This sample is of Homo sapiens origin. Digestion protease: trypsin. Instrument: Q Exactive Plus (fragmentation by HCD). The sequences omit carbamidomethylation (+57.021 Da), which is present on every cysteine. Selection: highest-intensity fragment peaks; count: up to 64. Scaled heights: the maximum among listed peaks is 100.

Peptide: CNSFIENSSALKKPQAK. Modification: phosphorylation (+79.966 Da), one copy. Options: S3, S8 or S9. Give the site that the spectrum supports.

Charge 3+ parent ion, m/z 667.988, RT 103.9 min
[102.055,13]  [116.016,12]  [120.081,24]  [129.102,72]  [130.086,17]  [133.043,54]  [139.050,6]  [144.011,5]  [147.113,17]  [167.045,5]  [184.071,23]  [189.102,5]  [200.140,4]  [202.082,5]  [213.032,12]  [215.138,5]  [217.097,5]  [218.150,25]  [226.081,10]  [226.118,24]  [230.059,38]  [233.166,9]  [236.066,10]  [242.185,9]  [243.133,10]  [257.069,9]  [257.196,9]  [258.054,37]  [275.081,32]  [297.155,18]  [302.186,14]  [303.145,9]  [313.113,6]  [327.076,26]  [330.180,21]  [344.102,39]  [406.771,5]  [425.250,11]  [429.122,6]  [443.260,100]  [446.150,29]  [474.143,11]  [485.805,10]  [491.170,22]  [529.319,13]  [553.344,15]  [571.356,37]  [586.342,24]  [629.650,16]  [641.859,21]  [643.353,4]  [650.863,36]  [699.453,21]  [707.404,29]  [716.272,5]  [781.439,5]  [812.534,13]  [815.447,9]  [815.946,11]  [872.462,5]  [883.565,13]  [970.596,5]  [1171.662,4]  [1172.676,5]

The location is S3: CNS(ph)FIENSSALKKPQAK. The observation of y11^2+ at 586.342, y12^2+ at 650.863 and y13^2+ at 707.404 is consistent with S3 and inconsistent with S8. Localization to S3 is in line with y11^2+ at 586.342, y12^2+ at 650.863 and y13^2+ at 707.404; localization to S9 is not.

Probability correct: 0.99
Fragment ions:
| m/z | ion |
|---|---|
| 102.055 | Imm-E |
| 120.081 | Imm-F |
| 129.102 | y1-H2O |
| 130.086 | y1-NH3 |
| 133.043 | a1 |
| 147.113 | y1 |
| 184.071 | internal-NS-H2O |
| 200.140 | y2-H2O |
| 202.082 | internal-NS |
| 215.138 | internal-IE-CO |
| 218.150 | y2 |
| 226.118 | internal-PQ |
| 242.185 | internal-LK |
| 243.133 | internal-IE |
| 257.069 | b2-H2O |
| 257.196 | internal-KK |
| 258.054 | b2-NH3 |
| 275.081 | b2 |
| 297.155 | internal-PQA |
| 344.102 | b3-H3PO4 |
| 406.771 | y7^2+ |
| 425.250 | y4-H2O |
| 443.260 | y4 |
| 485.805 | y9^2+ |
| 491.170 | b4-H3PO4 |
| 529.319 | y10^2+ |
| 571.356 | y5 |
| 586.342 | y11^2+ |
| 641.859 | y12-H2O^2+ |
| 650.863 | y12^2+ |
| 699.453 | y6 |
| 707.404 | y13^2+ |
| 812.534 | y7 |
| 815.447 | y15-H3PO4^2+ |
| 815.946 | y15-H3PO4^2+ iso1 |
| 883.565 | y8 |
| 970.596 | y9 |